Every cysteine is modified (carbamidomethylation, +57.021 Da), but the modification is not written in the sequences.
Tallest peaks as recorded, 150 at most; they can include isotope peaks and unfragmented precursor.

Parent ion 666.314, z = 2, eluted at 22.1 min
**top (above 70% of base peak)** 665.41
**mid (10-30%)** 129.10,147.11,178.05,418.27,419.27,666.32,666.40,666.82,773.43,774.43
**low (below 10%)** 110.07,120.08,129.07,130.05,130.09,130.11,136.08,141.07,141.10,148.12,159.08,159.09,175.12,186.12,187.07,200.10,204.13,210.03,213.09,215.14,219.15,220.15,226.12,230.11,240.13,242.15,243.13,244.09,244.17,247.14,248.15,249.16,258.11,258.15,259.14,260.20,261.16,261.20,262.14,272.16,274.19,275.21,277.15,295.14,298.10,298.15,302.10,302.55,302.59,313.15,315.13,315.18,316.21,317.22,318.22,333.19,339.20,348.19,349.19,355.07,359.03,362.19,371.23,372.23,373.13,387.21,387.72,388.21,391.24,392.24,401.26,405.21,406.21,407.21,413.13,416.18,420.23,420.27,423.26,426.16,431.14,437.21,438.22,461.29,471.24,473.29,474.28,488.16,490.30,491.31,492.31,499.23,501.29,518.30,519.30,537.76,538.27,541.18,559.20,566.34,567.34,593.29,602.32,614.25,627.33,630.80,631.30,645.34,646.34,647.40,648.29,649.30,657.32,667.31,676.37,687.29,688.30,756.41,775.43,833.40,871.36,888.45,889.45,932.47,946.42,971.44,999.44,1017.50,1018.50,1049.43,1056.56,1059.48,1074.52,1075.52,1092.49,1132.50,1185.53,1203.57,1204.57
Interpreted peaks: b2 = 129.07; y1-H2O = 129.10; y1-NH3 = 130.09; y1-H2O 13C = 130.11; y1 = 147.11; y1 13C = 148.12; W immonium = 159.09; a3 = 230.11; internal-GEG = 244.09; b3 = 258.11; y2 = 275.21; internal-PSQ-H2O = 295.14; internal-GED = 302.10; internal-PSQ = 313.15; b4 = 315.13; internal-GEGE = 373.13; b5-H2O = 426.16; internal-EGED = 431.14; y3 = 461.29; internal-PSQW = 499.23; y9²⁺ = 537.76; y9²⁺ 13C = 538.27; b6-H2O = 541.18; b6 = 559.20; y10-H2O²⁺ = 593.29; y11²⁺ = 630.80; y11²⁺ 13C = 631.30; prec-H2O²⁺ = 657.32; prec²⁺ = 666.32; prec²⁺ 13C = 666.82; y5 = 676.37; y6-NH3 = 756.41; y6 = 773.43; y6 13C = 774.43; y7 = 888.45; y7 13C = 889.45; y8 = 1017.50; y8 13C = 1018.50; y9 = 1074.52; y9 13C = 1075.52; b11 = 1185.53; y10 = 1203.57; y10 13C = 1204.57
Sequence: AGEGEDPSQWKK - confident
Modifications: none | Chemical formula: C57H86N16O21 | Share of listed intensity explained: 31% | Bond coverage: 10 of 11 | Source protein: Hyaluronan/mRNA-binding protein domain-containing protein (GEV33_000402, A0A8J6LKI1) | Residues: 279-290 | Observed mass: 1330.613 Da | Residues whose order the peaks leave open: S8-Q9

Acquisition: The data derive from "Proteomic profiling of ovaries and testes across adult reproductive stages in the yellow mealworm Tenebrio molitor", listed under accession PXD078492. Sample: Tenebrio molitor. Conditions of this sample: material: ovary; time: 1 days post-eclosion. The sample was digested using trypsin. Setup: Q Exactive HF, HCD.